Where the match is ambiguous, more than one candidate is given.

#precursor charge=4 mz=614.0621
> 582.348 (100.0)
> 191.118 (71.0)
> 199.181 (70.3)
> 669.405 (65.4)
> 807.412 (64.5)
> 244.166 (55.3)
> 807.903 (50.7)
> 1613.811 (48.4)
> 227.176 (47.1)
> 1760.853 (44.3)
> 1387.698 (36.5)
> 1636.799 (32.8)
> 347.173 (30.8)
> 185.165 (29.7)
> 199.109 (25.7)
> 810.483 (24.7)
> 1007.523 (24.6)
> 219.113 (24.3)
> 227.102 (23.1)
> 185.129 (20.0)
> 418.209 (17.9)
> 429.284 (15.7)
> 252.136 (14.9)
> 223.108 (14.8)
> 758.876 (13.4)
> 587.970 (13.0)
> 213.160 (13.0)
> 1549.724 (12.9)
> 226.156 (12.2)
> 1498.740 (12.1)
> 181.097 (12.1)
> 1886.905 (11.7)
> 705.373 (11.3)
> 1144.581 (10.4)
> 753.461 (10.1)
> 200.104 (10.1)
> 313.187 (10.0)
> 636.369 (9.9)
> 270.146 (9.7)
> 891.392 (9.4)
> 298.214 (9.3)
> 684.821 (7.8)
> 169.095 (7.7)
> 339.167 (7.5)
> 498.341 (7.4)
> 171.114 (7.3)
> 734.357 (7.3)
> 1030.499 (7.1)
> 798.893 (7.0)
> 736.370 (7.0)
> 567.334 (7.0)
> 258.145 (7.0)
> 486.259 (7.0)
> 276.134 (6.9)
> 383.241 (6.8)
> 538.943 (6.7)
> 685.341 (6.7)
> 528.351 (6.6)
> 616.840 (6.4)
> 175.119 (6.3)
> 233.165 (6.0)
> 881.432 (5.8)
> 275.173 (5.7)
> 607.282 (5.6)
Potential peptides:
* LIAPTASYSDSDM[+15.9949]FKGPQVGKPK	90%
Mods: oxidation on M13
Chemical formula: C109H173N27O35S
Precursor error: -4.7 ppm
Share of listed intensity explained: 26%
Bond coverage: 10 of 22
From protein: aromatic-amino-acid transaminase (SMACR_04612, A0A8S9A1H6)
Location: 69-91
Observed mass: 2452.219 Da
Ions assigned:
> 582.348 (100.0) ?
> 191.118 (71.0) ?
> 199.181 (70.3) a2
> 669.405 (65.4) ?
> 807.412 (64.5) ?
> 244.166 (55.3) y2
> 807.903 (50.7) ?
> 1613.811 (48.4) ?
> 227.176 (47.1) b2
> 1760.853 (44.3) ?
> 1387.698 (36.5) ?
> 1636.799 (32.8) y15
> 347.173 (30.8) ?
> 185.165 (29.7) ?
> 199.109 (25.7) ?
> 810.483 (24.7) y8
> 1007.523 (24.6) ?
> 219.113 (24.3) ?
> 227.102 (23.1) ?
> 185.129 (20.0) ?
> 418.209 (17.9) ?
> 429.284 (15.7) y4
> 252.136 (14.9) internal APT-H2O
> 223.108 (14.8) ?
> 758.876 (13.4) ?
> 587.970 (13.0) ?
> 213.160 (13.0) ?
> 1549.724 (12.9) ?
> 226.156 (12.2) y2-H2O
> 1498.740 (12.1) ?
> 181.097 (12.1) ?
> 1886.905 (11.7) y17
> 705.373 (11.3) ?
> 1144.581 (10.4) ?
> 753.461 (10.1) y7
> 200.104 (10.1) ?
> 313.187 (10.0) ?
> 636.369 (9.9) b7-H2O
> 270.146 (9.7) internal APT
> 891.392 (9.4) ?
> 298.214 (9.3) b3
> 684.821 (7.8) ?
> 169.095 (7.7) ?
> 339.167 (7.5) ?
> 498.341 (7.4) ?
> 171.114 (7.3) ?
> 734.357 (7.3) ?
> 1030.499 (7.1) ?
> 798.893 (7.0) ?
> 736.370 (7.0) ?
> 567.334 (7.0) ?
> 258.145 (7.0) ?
> 486.259 (7.0) ?
> 276.134 (6.9) ?
> 383.241 (6.8) ?
> 538.943 (6.7) ?
> 685.341 (6.7) ?
> 528.351 (6.6) y5
> 616.840 (6.4) y11²⁺
> 175.119 (6.3) ?
> 233.165 (6.0) ?
> 881.432 (5.8) ?
> 275.173 (5.7) ?
> 607.282 (5.6) ?

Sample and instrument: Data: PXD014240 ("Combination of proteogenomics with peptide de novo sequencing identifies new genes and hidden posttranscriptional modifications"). Organism of origin: Sordaria macrospora. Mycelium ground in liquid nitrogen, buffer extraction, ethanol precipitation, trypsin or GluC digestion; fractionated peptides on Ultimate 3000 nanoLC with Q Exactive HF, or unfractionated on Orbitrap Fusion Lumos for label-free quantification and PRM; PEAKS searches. Experimental condition: strain: R19027 (wild type); genotype: wild type; genome: PRJNA391581; material: mycelium; time: 7 days; medium: BMM liquid medium; method: trypsin digestion, pH 8. Digestion: trypsin.